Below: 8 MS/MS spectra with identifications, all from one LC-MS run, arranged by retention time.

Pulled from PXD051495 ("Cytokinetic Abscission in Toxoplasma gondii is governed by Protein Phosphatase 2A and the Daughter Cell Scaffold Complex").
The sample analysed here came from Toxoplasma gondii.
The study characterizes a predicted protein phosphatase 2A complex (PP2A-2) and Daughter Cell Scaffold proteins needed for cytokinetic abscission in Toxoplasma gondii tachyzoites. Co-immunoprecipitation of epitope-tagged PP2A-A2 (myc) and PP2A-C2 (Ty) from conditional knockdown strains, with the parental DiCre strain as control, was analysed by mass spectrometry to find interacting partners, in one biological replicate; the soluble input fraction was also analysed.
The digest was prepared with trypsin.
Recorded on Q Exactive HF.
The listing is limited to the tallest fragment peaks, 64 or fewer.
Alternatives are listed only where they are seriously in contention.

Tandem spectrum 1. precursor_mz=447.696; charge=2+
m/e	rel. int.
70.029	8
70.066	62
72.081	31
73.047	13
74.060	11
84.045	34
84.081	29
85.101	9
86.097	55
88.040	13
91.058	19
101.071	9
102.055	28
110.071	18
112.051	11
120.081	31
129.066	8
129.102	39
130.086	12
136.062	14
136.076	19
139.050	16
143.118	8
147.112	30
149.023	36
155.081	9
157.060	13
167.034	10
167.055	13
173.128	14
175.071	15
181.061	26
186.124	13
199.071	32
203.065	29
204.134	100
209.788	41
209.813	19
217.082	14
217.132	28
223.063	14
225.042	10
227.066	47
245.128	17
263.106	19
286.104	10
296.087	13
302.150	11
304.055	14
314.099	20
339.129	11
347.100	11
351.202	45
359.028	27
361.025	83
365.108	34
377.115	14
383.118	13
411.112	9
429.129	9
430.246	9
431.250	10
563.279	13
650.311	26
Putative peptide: EDSDPFGK 0.99
Modifications: none
Molecular formula: C38H55N9O16
Explained intensity: 40%
Fragment assignments: 204.134: y2 | 70.066: imm(P) | 227.066: b2-H2O | 351.202: y3 | 129.102: y1-H2O | 84.045: imm(E-H2O) | 120.081: imm(F) | 147.112: y1 | 84.081: imm(K-NH3) | 102.055: a1 | 650.311: y6 | 314.099: b3-H2O | 217.082: a2 | 563.279: y5 | 88.040: imm(D) | 186.124: y2-H2O | 130.086: y1-NH3 | 302.150: int(PFG) | 430.246: y4-H2O

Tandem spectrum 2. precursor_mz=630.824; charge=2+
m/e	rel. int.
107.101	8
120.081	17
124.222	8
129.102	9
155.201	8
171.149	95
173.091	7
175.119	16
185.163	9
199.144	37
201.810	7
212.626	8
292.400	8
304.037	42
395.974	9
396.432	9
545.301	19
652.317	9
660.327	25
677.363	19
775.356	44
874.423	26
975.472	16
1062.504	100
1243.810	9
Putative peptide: VVSTVDDQLER 0.99
Modifications: none
Molecular formula: C52H89N15O21
Explained intensity: 67%
Fragment assignments: 1062.504: y9 | 171.149: a2 | 775.356: y6 | 199.144: b2 | 874.423: y7 | 660.327: y5 | 545.301: y4 | 175.119: y1 | 975.472: y8

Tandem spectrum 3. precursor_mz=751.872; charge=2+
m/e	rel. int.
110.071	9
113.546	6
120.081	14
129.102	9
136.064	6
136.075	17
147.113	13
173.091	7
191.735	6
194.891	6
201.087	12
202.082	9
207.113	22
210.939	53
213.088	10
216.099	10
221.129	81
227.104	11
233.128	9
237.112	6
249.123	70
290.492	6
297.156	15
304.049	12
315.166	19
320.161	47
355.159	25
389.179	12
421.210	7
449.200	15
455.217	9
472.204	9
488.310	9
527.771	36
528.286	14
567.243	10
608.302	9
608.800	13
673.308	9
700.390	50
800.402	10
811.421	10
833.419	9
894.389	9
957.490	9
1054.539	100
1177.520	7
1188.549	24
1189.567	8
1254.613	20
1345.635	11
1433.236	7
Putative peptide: TFAEPEQPDIEVK 0.99
Modifications: none
Molecular formula: C67H103N15O24
Explained intensity: 60%
Fragment assignments: 1054.539: y9 | 221.129: a2 | 249.123: b2 | 700.390: y6 | 320.161: b3 | 527.771: y9++ | 355.159: int(PEQ) | 1254.613: y11 | 449.200: b4 | 120.081: imm(F) | 147.113: y1 | 201.087: int(AE) | 227.104: int(EP) | 213.088: int(PD) | 567.243: int(PEQPD) | 811.421: y7-NH3 | 957.490: y8 | 129.102: y1-H2O | 488.310: y4 | 173.091: int(AE-CO) | 421.210: a4

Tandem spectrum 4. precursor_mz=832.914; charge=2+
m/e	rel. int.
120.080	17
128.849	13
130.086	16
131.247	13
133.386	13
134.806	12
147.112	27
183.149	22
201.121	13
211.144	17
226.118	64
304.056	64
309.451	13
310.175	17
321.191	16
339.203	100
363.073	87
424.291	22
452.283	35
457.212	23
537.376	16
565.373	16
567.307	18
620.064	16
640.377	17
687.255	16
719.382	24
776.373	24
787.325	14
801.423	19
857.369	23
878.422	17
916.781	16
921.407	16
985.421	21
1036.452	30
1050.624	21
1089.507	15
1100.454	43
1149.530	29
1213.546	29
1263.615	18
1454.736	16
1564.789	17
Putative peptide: LPQLLDQAVDDM(+15.99)YK 0.99
Modifications: oxidation on M12
Molecular formula: C73H117N17O25S
Explained intensity: 53%
Fragment assignments: 339.203: b3 | 226.118: int(PQ) | 1100.454: y9 | 452.283: b4 | 1036.452: y9-CH4SO | 1213.546: y10 | 147.112: y1 | 776.373: y13++ | 457.212: y3 | 857.369: y7 | 424.291: a4 | 183.149: a2 | 985.421: y8 | 211.144: b2 | 310.175: y2 | 130.086: y1-NH3 | 565.373: b5 | 537.376: a5 | 687.255: y5 | 321.191: b3-H2O

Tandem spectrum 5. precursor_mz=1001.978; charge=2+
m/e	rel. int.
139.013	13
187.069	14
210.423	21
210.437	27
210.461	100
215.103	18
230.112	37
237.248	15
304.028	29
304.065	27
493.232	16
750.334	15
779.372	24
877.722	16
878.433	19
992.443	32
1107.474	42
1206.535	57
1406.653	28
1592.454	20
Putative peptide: VDVDPASIVDAGEEISSGDK 0.90
Modifications: none
Molecular formula: C83H135N21O36
Explained intensity: 38%
Fragment assignments: 1206.535: y12 | 1107.474: y11 | 992.443: y10 | 1406.653: y14 | 779.372: y16-NH3++ | 215.103: b2 | 493.232: y5

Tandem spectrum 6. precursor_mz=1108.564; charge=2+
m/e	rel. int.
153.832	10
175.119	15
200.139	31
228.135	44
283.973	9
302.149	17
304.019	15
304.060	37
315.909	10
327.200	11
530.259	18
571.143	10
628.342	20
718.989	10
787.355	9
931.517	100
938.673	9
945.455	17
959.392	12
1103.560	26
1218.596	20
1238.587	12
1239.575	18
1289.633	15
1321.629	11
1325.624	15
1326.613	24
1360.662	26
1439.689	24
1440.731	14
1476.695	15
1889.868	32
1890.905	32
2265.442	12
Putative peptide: NIVPFGLDAADGDPSLSATTVR 0.90
Modifications: none
Molecular formula: C96H154N26O34
Explained intensity: 52%
Fragment assignments: 931.517: y9 | 228.135: b2 | 200.139: a2 | 1103.560: y11 | 1360.662: y14 | 1218.596: y12 | 628.342: b6 | 530.259: int(PFGLD) | 945.455: y19++ | 302.149: int(PFG) | 1289.633: y13 | 175.119: y1 | 327.200: b3

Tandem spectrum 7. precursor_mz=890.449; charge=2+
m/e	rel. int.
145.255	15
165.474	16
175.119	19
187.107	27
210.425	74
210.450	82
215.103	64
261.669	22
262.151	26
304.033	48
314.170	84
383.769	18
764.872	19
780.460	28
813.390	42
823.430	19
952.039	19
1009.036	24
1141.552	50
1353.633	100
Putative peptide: DVVLPDGTAVASGFEFR 0.90
Modifications: none
Molecular formula: C80H122N20O26
Explained intensity: 49%
Fragment assignments: 1353.633: y13 | 314.170: b3 | 215.103: b2 | 1141.552: y11 | 813.390: y7 | 187.107: a2 | 175.119: y1

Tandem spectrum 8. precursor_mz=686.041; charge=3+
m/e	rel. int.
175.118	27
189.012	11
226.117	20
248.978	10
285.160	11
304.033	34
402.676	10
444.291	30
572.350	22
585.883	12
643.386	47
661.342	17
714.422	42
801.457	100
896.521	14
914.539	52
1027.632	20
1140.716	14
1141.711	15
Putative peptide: GSVDSANADVLLLSAAQGVLR 0.90
Modifications: none
Molecular formula: C87H150N26O31
Explained intensity: 79%
Fragment assignments: 801.457: y8 | 914.539: y9 | 643.386: y6 | 714.422: y7 | 444.291: y4 | 175.118: y1 | 572.350: y5 | 226.117: b3-H2O | 1027.632: y10 | 1141.711: y11 M+1 | 896.521: y9-H2O | 1140.716: y11